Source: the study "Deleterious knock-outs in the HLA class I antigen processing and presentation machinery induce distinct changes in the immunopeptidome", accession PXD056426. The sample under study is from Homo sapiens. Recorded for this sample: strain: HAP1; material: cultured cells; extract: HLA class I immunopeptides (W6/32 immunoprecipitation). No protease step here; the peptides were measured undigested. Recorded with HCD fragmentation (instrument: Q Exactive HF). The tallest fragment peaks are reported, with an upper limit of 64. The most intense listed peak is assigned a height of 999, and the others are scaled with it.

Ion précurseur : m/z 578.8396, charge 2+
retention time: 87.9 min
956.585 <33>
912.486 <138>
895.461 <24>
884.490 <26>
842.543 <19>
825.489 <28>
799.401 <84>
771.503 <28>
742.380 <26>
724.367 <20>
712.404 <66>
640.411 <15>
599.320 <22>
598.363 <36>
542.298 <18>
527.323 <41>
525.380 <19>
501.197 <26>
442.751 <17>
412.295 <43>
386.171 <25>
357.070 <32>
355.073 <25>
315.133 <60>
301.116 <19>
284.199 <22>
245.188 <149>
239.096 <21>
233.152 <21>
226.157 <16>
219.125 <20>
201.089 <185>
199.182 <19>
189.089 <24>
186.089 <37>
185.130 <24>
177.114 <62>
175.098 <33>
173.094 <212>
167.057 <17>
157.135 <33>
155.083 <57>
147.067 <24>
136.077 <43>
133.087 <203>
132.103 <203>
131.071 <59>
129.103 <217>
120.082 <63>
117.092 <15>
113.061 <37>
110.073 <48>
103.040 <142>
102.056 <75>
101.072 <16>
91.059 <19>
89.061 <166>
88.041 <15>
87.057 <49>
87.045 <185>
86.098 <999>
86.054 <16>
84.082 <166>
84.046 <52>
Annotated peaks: Imm-E-H2O at 84.046, Imm-K-NH3 at 84.082, Imm-L/I at 86.098, Imm-N at 87.057, Imm-D at 88.041, Imm-E at 102.056, y1+ at 132.103, a2+ at 173.094, internal NA at 186.089, b2+ at 201.089, y2+ at 245.188, internal LGI at 284.199, internal NAD at 301.116, b3+ at 315.133, b4+ at 386.171, internal KLGI at 412.295, b5+ at 501.197, b7-H2O+ at 724.367, b7+ at 742.380, y7+ at 771.503, b8+ at 799.401, y8+ at 842.543, a9+ at 884.490, b9-NH3+ at 895.461, b9+ at 912.486, y9+ at 956.585
Suggested sequence: AENADKLGIIL
Estimated probability: 99%
PTMs: none
Formula: C51H89N13O17
Calculated mass: 1155.6499 Da
Backbone bonds with an ion: 8 of 10
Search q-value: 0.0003
Protein match: Ornithine aminotransferase, mitochondrial (OAT, P04181)
Taxon: Homo sapiens
Precursor neutral mass: 1155.665 Da